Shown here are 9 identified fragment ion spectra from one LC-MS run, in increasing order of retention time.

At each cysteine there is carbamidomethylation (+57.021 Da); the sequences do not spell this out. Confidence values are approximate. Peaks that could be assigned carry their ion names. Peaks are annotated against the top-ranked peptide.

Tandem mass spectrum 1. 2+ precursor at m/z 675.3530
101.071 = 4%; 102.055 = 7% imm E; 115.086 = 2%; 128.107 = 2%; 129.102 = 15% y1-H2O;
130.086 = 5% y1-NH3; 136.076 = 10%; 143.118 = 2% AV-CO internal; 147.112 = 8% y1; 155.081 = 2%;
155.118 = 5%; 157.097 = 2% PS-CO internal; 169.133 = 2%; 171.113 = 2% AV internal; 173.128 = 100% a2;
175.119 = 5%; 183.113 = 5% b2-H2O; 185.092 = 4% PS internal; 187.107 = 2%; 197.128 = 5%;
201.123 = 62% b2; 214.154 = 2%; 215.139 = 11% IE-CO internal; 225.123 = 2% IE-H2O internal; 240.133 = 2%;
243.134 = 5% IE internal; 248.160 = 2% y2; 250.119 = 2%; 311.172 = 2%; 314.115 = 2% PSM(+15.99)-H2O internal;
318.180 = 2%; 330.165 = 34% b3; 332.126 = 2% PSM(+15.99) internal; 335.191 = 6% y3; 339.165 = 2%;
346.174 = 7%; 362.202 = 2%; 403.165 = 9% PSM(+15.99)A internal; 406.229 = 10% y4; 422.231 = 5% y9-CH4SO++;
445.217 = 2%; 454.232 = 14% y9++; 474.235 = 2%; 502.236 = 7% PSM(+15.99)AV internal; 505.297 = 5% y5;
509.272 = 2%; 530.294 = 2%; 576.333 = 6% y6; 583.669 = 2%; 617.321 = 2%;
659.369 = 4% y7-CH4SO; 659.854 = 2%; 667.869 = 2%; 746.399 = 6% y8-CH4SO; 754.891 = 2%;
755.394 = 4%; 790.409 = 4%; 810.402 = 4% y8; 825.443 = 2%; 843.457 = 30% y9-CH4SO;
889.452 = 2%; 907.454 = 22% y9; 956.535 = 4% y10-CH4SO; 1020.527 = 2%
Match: SIELPSM(+15.99)AVASTK (very strong)
Calculated monoisotopic mass: 1348.6908 Da; Share of listed intensity explained: 81%; Protein match: Lymphocyte-specific protein 1 (LSP1, P33241); Organism: Homo sapiens; Neutral mass: 1348.691 Da

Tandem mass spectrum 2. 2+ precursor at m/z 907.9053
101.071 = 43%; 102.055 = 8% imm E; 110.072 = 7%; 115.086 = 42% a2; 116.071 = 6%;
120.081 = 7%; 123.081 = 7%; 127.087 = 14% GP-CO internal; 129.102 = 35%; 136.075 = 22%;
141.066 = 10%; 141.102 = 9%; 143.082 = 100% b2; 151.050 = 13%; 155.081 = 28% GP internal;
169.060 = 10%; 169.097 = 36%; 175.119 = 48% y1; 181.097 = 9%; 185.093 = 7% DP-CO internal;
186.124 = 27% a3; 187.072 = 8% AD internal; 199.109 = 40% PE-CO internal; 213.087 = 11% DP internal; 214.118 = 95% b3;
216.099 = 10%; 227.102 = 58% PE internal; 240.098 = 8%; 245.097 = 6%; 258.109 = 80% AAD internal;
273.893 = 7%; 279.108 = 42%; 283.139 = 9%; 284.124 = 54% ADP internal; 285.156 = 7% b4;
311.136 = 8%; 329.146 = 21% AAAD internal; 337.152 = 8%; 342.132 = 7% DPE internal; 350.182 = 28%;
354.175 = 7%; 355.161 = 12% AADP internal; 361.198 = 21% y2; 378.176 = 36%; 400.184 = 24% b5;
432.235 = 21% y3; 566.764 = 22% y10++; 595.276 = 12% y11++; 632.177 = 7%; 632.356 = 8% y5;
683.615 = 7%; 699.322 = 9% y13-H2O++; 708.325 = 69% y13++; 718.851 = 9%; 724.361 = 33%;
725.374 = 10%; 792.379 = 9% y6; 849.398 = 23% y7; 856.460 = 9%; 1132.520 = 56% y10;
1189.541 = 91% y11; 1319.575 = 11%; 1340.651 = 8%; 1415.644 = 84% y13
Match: AAAADPEGPEGGCSLAWR (strong)
Calculated monoisotopic mass: 1813.8053 Da; Share of listed intensity explained: 70%; Protein match: Long-chain fatty acid transport protein 3 (SLC27A3, Q5K4L6); Organism: Homo sapiens; Neutral mass: 1813.796 Da

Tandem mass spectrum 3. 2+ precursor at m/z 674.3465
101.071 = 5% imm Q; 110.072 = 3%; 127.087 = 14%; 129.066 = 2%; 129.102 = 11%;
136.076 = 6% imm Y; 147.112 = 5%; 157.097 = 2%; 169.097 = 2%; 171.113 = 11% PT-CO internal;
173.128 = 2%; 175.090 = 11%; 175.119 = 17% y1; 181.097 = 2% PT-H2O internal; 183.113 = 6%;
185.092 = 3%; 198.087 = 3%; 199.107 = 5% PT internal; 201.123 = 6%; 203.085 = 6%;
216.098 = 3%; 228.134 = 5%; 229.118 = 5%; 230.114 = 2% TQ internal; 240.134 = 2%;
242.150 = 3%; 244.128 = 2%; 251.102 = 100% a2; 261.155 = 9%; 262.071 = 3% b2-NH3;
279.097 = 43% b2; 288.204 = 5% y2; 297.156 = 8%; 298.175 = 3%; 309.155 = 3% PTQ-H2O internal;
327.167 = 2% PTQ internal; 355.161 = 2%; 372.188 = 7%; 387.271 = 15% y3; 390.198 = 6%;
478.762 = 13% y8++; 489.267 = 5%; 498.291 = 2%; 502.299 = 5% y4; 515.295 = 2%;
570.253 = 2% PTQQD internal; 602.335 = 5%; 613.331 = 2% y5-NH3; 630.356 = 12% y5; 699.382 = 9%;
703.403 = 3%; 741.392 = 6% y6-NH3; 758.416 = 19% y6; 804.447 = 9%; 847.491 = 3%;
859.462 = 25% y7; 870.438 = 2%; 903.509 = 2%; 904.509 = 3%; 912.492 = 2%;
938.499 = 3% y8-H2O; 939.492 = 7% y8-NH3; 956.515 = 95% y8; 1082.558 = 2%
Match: N(+0.98)YIPTQQDVLR (very strong)
Calculated monoisotopic mass: 1346.6830 Da; Share of listed intensity explained: 69%; Neutral mass: 1346.678 Da

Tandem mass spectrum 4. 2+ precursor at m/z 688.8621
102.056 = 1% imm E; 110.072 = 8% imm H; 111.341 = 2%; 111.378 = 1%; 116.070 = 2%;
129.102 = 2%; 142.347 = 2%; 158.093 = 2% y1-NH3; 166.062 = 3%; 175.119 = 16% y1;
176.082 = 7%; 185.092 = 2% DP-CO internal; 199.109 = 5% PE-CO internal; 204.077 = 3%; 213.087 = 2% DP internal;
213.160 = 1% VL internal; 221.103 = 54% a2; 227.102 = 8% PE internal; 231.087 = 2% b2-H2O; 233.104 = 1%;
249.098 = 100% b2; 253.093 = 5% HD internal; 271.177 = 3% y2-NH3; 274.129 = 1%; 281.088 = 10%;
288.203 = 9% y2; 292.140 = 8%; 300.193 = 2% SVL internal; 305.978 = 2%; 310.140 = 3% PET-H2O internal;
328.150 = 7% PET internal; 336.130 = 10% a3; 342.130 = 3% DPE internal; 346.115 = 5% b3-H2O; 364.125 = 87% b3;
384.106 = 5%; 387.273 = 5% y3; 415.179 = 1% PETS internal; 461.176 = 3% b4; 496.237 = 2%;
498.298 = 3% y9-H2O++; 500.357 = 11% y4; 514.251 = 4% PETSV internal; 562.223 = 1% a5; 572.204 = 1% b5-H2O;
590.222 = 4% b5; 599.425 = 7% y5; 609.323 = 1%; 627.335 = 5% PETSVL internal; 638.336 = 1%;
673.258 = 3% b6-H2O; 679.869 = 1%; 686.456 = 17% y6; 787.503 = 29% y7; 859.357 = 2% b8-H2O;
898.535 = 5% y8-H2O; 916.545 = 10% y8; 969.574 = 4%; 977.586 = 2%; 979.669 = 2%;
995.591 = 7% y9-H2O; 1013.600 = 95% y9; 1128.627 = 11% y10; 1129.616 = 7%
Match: (-17.03)-QHDPETSVLVLR (very strong)
Calculated monoisotopic mass: 1375.7096 Da; Share of listed intensity explained: 89%; Protein match: Neutral alpha-glucosidase AB (GANAB, Q14697); Organism: Homo sapiens; Neutral mass: 1375.710 Da

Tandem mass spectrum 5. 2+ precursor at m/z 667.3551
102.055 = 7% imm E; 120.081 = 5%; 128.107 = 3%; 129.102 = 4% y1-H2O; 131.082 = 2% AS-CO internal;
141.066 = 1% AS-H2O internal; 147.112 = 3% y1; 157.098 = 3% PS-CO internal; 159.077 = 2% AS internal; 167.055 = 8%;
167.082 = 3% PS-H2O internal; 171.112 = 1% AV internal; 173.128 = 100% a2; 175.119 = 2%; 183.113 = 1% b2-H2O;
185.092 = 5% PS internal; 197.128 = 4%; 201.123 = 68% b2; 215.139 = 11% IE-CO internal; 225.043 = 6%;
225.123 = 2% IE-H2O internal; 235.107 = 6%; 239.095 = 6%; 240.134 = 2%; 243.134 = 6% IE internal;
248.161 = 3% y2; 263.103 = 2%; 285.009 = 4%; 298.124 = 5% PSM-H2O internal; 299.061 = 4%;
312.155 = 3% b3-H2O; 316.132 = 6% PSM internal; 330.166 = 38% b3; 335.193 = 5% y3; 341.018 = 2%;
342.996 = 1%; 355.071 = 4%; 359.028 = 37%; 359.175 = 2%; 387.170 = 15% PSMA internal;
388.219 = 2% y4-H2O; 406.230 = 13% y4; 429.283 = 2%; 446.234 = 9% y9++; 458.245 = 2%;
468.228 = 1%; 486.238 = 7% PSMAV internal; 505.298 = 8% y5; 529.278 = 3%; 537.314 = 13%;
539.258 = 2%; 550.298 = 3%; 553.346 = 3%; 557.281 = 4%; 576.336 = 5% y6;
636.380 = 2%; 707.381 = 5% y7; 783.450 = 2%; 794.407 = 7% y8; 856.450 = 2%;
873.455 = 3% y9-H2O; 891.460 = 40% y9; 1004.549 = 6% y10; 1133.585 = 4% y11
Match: SIELPSMAVASTK (very strong)
Calculated monoisotopic mass: 1332.6959 Da; Share of listed intensity explained: 75%; Protein match: Lymphocyte-specific protein 1 (LSP1, P33241); Organism: Homo sapiens; Neutral mass: 1332.696 Da

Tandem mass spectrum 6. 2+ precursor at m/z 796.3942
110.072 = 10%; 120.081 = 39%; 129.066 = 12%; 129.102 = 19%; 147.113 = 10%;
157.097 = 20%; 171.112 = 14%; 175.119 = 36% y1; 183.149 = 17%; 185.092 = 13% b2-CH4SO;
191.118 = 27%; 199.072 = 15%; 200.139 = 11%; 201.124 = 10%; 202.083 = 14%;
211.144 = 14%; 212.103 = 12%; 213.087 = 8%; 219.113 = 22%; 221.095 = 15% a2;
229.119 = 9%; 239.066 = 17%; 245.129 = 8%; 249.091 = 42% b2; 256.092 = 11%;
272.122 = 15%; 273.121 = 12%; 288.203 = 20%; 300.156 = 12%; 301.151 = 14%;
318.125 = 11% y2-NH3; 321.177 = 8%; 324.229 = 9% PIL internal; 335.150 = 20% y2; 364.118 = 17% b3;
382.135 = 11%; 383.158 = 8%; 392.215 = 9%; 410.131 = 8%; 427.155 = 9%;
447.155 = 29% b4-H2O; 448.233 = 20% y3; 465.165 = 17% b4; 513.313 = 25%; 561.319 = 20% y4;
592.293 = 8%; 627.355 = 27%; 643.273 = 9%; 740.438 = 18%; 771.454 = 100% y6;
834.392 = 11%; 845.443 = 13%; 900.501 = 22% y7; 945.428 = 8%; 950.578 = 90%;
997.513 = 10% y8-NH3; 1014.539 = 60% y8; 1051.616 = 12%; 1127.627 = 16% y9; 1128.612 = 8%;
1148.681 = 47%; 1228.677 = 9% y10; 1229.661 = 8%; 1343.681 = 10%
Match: M(+15.99)TDTINEPILLCR (very strong)
Calculated monoisotopic mass: 1590.7746 Da; Share of listed intensity explained: 39%; Protein match: Asparagine--tRNA ligase, cytoplasmic (NARS1, O43776); Organism: Homo sapiens; Neutral mass: 1590.774 Da

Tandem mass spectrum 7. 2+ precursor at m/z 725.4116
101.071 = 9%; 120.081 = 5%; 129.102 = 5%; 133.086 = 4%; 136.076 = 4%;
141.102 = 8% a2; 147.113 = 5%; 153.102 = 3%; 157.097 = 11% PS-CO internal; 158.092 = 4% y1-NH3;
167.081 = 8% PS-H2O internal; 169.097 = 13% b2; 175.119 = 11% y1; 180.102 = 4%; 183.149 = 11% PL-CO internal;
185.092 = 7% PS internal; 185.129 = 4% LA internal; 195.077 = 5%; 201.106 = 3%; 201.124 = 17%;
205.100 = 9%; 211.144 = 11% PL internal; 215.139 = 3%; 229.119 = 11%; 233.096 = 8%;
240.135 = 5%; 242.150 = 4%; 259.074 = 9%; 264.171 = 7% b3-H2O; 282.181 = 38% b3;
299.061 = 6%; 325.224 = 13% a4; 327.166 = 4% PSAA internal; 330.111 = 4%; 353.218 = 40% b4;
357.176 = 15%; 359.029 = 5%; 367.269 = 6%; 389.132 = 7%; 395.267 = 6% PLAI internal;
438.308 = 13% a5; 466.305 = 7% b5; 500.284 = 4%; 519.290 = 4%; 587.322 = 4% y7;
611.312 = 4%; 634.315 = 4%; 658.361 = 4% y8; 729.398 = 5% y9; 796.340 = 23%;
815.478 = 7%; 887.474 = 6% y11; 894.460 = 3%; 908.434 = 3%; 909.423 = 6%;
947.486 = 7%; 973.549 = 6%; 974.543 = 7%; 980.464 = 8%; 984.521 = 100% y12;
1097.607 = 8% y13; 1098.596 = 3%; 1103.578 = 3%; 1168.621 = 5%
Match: APLAIPSAAAAAAAAGR (very strong)
Calculated monoisotopic mass: 1448.8100 Da; Share of listed intensity explained: 58%; Protein match: Polypyrimidine tract-binding protein 1 (PTBP1, P26599); Organism: Homo sapiens; Neutral mass: 1448.809 Da

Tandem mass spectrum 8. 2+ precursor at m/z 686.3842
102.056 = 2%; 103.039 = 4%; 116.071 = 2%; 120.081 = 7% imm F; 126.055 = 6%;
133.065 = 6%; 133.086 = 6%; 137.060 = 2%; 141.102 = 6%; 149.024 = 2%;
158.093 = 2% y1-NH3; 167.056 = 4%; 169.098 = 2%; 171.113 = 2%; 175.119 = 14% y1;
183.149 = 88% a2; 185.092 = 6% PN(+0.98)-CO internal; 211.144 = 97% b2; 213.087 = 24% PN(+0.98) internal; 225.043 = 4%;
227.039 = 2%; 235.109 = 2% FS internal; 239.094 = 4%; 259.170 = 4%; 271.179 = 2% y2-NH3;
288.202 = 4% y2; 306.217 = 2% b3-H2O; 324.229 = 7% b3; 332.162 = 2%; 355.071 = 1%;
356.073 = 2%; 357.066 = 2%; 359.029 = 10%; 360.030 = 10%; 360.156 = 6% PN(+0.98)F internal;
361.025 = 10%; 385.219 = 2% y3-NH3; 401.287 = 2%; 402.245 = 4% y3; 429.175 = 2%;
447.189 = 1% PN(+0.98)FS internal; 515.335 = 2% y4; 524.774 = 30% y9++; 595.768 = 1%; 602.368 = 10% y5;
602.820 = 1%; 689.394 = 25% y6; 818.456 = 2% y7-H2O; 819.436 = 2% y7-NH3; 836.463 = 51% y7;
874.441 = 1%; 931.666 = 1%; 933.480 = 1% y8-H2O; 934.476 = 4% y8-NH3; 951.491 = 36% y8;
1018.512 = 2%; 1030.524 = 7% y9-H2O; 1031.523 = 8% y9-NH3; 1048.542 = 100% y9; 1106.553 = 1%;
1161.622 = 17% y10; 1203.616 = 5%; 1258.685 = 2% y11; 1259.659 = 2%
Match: LPLPN(+0.98)FSSLNLR (very strong)
Calculated monoisotopic mass: 1370.7558 Da; Share of listed intensity explained: 83%; Protein match: Vimentin (VIM, P08670); Organism: Homo sapiens; Neutral mass: 1370.754 Da

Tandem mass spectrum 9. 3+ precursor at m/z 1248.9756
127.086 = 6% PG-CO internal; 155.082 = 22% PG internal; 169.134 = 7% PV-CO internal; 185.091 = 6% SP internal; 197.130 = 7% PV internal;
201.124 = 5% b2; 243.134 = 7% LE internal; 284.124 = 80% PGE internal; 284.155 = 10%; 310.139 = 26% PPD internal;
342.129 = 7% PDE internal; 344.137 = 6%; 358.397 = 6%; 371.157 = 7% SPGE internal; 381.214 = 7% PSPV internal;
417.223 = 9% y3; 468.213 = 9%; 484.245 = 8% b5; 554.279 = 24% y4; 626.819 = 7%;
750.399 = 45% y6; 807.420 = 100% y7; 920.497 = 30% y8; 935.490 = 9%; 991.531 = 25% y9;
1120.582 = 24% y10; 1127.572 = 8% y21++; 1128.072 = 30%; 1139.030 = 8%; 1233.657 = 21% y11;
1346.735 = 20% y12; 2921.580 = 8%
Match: LSPGEPSPVLGTVEAGPPDPDESAVLLEAIGPVHQNR (strong)
Calculated monoisotopic mass: 3743.9006 Da; Share of listed intensity explained: 84%; Protein match: Phostensin (PPP1R18, Q6NYC8); Organism: Homo sapiens; Neutral mass: 3743.905 Da

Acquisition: The sample was prepared from Homo sapiens. The study characterises protein phosphorylation changes in human primary macrophages infected with influenza A virus (H3N2 Udorn) for 6 hours, compared with uninfected cells. Digested lysates were fractionated by strong cation exchange, and the fractions were phosphopeptide-enriched and analysed by LC-MS/MS. Recorded for this sample: material: primary macrophages; treatment: influenza A virus infection (H3N2 Udorn); time: 6 h; extract: phosphopeptide enrichment (iron affinity); method: Q Exactive positive DDA top10 HCD, 110 min gradient. These are HCD spectra.